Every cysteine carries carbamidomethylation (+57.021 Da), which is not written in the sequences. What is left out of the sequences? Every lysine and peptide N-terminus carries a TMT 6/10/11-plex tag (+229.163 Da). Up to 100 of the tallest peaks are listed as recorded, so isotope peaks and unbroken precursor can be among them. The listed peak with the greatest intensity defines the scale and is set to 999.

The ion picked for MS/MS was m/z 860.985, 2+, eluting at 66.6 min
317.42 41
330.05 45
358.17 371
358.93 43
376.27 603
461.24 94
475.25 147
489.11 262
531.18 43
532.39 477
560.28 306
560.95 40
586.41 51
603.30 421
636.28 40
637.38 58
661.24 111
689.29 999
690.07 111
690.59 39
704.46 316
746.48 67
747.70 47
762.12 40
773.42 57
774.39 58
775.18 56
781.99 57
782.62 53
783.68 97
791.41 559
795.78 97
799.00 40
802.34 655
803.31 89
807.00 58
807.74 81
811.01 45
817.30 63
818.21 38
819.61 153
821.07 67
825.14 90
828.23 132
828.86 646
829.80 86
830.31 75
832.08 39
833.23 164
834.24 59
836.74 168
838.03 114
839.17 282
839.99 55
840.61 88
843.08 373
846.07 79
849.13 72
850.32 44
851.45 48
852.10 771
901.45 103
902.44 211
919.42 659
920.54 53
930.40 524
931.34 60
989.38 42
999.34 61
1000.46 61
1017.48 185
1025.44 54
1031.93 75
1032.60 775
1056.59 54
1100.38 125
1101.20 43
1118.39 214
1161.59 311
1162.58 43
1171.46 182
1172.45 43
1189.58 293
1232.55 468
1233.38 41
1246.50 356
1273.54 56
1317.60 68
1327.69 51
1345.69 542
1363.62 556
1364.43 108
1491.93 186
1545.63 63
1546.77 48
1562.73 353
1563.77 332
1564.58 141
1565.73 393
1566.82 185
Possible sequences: {"QM(+15.99)ERELEALK": 0.90}
PTMs: oxidation on M2 | Chemical formula: C68[13C]8H131N17[15N]2O23S | Calculated mass: 1719.9595 Da | Matched intensity: 43% | Organism: Mus musculus | Precursor neutral mass: 1719.955 Da | Order taken from the database: M2-E5
Identified fragments: 330.05 (a1), 358.17 (b1), 376.27 (y1), 489.11 (y2), 560.28 (y3), 689.29 (y4), 773.42 (b4-NH3), 802.34 (y5), 803.31 (y5 iso1), 852.10 (parent-H2O²⁺), 901.45 (b5-H2O), 902.44 (b5-NH3), 919.42 (b5), 920.54 (b5 iso1), 1032.60 (b6), 1161.59 (b7), 1162.58 (b7 iso1), 1232.55 (b8), 1233.38 (b8 iso1), 1327.69 (b9-H2O), 1345.69 (b9), 1363.62 (y9), 1364.43 (y9 iso1)

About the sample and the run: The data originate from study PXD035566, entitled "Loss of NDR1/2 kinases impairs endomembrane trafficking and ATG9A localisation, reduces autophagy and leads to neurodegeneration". Species of origin: Mus musculus. Conditions of this sample: strain: C57BL/6J background; material: hippocampus; time: postnatal day 20; extract: total proteome (phospho-enrichment flow-through), high-pH reversed-phase fraction; tmt mix: 5 control and 5 Ndr1/2 double knockout hippocampi; fraction: high-pH fraction 4. Cleavage enzyme: trypsin. Note that the data were acquired on Orbitrap Eclipse with CID fragmentation. Expect fragment mass errors of up to 0.5 m/z.